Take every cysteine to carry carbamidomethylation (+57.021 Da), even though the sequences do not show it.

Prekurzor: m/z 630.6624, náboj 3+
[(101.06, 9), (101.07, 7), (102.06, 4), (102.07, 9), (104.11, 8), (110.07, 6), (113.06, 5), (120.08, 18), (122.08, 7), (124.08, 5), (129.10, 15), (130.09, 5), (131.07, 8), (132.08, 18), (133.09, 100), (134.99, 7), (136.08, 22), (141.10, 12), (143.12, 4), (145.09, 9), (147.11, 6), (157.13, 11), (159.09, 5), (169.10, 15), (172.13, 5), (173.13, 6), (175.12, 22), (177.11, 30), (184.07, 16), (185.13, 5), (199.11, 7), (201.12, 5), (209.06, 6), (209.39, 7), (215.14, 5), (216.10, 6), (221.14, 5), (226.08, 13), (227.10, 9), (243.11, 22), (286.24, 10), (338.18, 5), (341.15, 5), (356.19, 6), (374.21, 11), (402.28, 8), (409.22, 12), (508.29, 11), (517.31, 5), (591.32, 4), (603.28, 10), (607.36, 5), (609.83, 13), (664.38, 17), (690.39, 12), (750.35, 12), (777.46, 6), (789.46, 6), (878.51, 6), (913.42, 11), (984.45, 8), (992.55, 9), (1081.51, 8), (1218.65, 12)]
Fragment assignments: 175.12 y1, 402.28 y3, 517.31 y4, 664.38 y5, 777.46 y6, 878.51 y7, 992.55 y8, 1218.65 y10, 609.83 y10²⁺, 243.11 b2, 356.19 b3, 226.08 b2-NH3, 338.18 b3-H2O, 341.15 internal-NPE, 101.07 imm Q, 102.06 imm E, 120.08 imm F
Putative peptide: NQLTTNPENTIFDVKR
Certainty: firm, 99%
Runners-up: none close
Error: +0.6 ppm | Explained intensity: 26% | Bond coverage: 10 of 15 | Precursor neutral mass: 1888.965 Da | Stretches of unproven order: N1-Q2, T4-N6, P7-E8, V14-K15

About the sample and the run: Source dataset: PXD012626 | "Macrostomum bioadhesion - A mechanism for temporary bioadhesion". Sample: Macrostomum lignano. Digestion protease: trypsin. Setup: Q Exactive, HCD.